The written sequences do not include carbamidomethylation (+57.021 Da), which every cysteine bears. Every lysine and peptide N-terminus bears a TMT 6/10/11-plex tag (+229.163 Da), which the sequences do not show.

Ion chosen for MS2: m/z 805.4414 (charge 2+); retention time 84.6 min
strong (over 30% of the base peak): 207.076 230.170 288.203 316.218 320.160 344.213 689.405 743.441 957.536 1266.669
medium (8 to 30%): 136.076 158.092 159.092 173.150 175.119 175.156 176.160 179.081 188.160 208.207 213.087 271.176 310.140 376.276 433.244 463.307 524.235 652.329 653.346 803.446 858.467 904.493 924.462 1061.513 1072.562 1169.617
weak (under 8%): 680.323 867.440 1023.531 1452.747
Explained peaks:
ion	m/z
y1	175.119
y2	288.203
y7	743.441
y8	858.467
y9	957.536
y10	1072.562
y11	1169.617
y12	1266.669
b1	344.213
b4	653.346
b6	867.440
b7	924.462
b8	1023.531
y1-NH3	158.092
y2-NH3	271.176
a1	316.218
int. PD	213.087
int. PPD	310.140
int. PPDVD	524.235
tag ion	230.170
Match: NPPDVDGVIGEIR - 0.99
PTMs: only the fixed ones; Bonds covered: 10 of 12; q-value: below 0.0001; Protein match: Myelin protein zero-like protein 2 (MPZL2, O60487); Organism: Homo sapiens; Neutral mass: 1608.868 Da

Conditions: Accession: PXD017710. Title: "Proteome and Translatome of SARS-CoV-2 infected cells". The sample was taken from Homo sapiens. Conditions of this sample: run type: fraction series; material: cells; fraction: 2. The digestion used trypsin. Instrument = Q Exactive HF; fragmentation = HCD.